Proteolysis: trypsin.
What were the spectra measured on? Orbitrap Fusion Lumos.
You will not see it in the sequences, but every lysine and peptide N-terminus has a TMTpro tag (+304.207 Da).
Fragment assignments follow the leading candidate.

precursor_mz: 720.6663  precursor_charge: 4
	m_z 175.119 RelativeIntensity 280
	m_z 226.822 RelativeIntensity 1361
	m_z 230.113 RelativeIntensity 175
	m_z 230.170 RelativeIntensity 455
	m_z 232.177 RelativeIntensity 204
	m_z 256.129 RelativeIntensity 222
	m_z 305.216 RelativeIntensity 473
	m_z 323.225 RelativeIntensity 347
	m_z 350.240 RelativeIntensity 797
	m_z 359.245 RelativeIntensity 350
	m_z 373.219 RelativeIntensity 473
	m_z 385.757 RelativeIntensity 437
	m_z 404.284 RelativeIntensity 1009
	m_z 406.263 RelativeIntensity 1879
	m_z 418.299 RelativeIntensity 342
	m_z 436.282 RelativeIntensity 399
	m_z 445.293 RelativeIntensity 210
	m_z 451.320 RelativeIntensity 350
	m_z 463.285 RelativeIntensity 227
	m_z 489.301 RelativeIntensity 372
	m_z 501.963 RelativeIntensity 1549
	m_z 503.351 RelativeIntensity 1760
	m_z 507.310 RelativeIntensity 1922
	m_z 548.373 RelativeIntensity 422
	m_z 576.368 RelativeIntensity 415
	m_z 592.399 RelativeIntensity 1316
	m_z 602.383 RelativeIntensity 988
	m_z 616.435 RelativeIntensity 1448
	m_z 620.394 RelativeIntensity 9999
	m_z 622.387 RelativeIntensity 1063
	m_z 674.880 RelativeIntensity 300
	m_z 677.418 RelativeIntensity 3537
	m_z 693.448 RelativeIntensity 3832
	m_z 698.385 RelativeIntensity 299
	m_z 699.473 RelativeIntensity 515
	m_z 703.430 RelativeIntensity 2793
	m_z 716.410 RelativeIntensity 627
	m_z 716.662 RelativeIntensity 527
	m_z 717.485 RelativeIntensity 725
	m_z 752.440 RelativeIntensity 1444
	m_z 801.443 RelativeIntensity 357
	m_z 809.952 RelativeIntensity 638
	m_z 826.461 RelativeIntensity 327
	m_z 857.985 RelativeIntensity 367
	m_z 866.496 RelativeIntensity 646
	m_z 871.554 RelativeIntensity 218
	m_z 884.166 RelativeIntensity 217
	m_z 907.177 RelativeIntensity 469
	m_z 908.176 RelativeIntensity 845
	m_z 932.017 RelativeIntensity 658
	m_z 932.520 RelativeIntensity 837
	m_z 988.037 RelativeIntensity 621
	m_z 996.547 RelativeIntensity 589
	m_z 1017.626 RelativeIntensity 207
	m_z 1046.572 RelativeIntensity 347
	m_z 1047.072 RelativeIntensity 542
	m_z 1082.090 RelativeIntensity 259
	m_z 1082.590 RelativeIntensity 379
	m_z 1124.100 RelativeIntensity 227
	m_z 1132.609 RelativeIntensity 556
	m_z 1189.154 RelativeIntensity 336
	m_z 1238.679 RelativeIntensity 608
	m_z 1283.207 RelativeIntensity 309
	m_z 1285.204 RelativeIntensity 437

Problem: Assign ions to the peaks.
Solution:
175.119 y1
373.219 y3
752.440 y10++
501.963 y10+++
809.952 y11++
866.496 y12++
932.017 y13++
1046.572 y15++
1082.090 y16++
1132.609 y17++
1189.154 y18++
1238.679 y19++
404.284 b1
503.351 b2
616.435 b3
717.485 b4
1017.626 b7
801.443 y11-NH3++
857.985 y12-NH3++
1124.100 y17-NH3++
699.473 b4-H2O
871.554 b6-H2O
716.410 precursor-NH3++++
305.216 tag ion
716.662 precursor-NH3++++ iso1
932.520 y13++ iso1
1047.072 y15++ iso1
1082.590 y16++ iso1

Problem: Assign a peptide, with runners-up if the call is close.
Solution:
1) VVITATQMLDSMIKNPRPTR: confident

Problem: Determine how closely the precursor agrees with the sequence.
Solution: The error is -0.7 ppm relative to the theoretical m/z of 720.6668.

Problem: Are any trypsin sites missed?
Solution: Missed after K14; count 1.